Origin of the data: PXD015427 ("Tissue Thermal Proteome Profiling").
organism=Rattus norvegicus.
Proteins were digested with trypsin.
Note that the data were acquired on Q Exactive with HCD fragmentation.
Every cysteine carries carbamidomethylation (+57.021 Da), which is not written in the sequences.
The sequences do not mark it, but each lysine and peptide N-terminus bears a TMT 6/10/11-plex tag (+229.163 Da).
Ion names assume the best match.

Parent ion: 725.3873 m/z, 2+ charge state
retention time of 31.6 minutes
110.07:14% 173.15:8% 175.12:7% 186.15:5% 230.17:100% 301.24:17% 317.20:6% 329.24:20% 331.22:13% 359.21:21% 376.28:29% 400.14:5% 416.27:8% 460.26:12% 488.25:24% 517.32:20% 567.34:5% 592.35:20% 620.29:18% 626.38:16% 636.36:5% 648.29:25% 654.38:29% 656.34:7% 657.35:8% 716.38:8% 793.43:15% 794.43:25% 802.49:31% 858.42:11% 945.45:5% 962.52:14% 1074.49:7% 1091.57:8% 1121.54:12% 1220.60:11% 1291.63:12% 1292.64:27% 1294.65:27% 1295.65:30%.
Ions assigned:
230.17: whole tag
802.49: y5
376.28: y1
648.29: b3
488.25: b2
359.21: b1
592.35: y3
620.29: a3
962.52: y6
331.22: a1
460.26: a2
858.42: b5
716.38: parent-18^2
1091.57: y7
1074.49: b7
945.45: b6
Leading candidate: EECPLSEK
Est. probability: 0.99
PTMs: only the fixed ones | Calculated monoisotopic mass: 1448.7587 Da | Error: +0.9 ppm | Cleavages seen: 6 of 7 | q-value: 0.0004 | Protein's organism: Rattus norvegicus